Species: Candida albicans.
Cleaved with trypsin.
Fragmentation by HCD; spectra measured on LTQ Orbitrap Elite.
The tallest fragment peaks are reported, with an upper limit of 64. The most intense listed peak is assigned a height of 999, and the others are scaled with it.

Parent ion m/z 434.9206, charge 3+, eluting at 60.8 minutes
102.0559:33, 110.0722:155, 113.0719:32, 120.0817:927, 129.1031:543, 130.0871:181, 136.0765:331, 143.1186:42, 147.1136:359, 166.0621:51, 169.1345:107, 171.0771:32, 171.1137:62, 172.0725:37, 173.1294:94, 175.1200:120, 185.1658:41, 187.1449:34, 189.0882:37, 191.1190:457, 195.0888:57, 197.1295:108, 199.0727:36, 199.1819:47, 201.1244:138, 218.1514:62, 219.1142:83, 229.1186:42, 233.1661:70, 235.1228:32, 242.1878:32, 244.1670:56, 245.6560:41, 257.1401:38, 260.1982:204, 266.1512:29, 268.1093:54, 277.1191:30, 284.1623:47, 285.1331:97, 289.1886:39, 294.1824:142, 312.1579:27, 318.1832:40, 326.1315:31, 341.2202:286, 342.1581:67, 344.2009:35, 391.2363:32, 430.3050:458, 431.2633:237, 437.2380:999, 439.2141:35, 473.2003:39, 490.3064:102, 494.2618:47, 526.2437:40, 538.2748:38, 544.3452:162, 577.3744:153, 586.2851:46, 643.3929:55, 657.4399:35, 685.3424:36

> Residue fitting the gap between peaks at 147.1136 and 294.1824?
The step is 147.0688; phenylalanine (F) has residue mass 147.0684 and matches it.

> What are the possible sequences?
- FHGMLVKPVFK: 0.99

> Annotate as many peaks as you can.
| m/z | ion |
|---|---|
| 147.11 | y1 |
| 294.18 | y2 |
| 197.13 | y3^2 |
| 490.31 | y4 |
| 245.66 | y4^2 |
| 285.13 | b2 |
| 342.16 | b3 |
| 473.20 | b4 |
| 586.29 | b5 |
| 129.10 | y1-18 |
| 130.09 | y1-17 |
| 257.14 | a2 |
| 326.13 | int(HGM) |
| 344.20 | int(MLV) |
| 439.21 | int(HGML) |
| 110.07 | immonium H |
| 120.08 | immonium F |

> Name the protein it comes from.
Het1p (HET1, A0A1D8PPA5), residues 133 to 143.